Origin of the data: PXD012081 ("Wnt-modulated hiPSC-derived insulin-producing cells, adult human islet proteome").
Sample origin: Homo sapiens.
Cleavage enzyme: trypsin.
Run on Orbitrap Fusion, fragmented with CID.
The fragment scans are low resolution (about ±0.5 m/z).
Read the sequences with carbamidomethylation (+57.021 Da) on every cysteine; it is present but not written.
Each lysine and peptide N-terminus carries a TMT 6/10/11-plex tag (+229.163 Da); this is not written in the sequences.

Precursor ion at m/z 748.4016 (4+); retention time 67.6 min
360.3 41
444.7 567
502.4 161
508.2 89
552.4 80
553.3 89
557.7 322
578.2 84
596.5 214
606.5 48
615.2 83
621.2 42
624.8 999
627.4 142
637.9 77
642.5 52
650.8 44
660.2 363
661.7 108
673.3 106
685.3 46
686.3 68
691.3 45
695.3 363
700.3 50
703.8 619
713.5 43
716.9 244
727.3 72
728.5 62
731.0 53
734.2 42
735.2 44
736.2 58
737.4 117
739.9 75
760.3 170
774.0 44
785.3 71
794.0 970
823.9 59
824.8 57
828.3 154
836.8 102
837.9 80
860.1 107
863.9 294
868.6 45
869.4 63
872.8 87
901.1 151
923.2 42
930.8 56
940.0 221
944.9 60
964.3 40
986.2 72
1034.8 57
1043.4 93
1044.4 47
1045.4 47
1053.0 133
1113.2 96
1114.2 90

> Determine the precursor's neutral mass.
Applying (m/z − 1.00728) × 4 yields 2989.577 Da.

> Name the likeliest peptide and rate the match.
ALQENDNVCAQLSAGSTDPGKK, confident

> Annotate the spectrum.
444.7 y(4)(2+), 552.4 y(6)(2+), 624.8 y(8)(2+), 703.8 y(10)(2+), 760.3 y(11)(2+), 823.9 y(12)(2+), 785.3 b(5), 836.8 b(13)(2+), 872.8 b(14)(2+), 901.1 b(15)(2+), 1043.4 b(18)-18(2+)

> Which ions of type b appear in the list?
b5, b13, b14 and b15.